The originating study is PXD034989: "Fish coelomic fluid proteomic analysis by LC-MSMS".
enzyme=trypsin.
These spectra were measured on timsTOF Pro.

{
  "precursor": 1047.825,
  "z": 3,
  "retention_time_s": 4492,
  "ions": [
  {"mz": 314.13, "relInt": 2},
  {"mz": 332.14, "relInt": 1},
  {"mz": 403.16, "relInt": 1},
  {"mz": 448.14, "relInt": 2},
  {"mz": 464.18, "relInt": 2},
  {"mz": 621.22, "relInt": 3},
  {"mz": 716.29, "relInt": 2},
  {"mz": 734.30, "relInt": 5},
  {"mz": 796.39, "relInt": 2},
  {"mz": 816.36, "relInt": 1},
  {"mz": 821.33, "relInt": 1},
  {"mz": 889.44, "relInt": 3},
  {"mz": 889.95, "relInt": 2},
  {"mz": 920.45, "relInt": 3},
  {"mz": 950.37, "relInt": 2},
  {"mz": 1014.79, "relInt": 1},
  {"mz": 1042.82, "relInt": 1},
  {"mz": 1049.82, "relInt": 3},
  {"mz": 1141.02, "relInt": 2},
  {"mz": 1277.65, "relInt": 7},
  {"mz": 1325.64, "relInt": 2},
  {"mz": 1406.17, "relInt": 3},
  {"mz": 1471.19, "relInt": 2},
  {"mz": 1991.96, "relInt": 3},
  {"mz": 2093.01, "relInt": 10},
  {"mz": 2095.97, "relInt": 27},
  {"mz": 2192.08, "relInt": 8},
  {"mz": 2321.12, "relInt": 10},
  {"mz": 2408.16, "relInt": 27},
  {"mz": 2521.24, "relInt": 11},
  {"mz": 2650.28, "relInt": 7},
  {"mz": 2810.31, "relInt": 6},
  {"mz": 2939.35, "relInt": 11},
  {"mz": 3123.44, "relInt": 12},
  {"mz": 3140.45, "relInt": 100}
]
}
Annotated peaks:
2408.16,y24
2939.35,y28
2521.24,y25
2321.12,y23
2093.01,y21
2192.08,y22
2650.28,y26
1277.65,y13
2810.31,y27
734.30,b6
621.22,b5
1991.96,y20
889.44,y18²⁺
920.45,y10
1325.64,y26²⁺
716.29,b6-H2O
314.13,b3-H2O
950.37,b8
821.33,b7
403.16,internal C[Carbamidomethyl]EL
332.14,b3
Candidate: TTEC[Carbamidomethyl]ELSEVTDVDAEGKPIFGPSAGADAFK
Assignment confidence: high
Runners-up: -
Molecular formula: C135H209N33O51S
Share of listed intensity explained: 44%
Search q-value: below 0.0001
From protein: LOW QUALITY PROTEIN: apolipoprotein Bb, tandem duplicate 1 (apobb.1, A0A6P6RLQ1)
Neutral mass: 3140.453 Da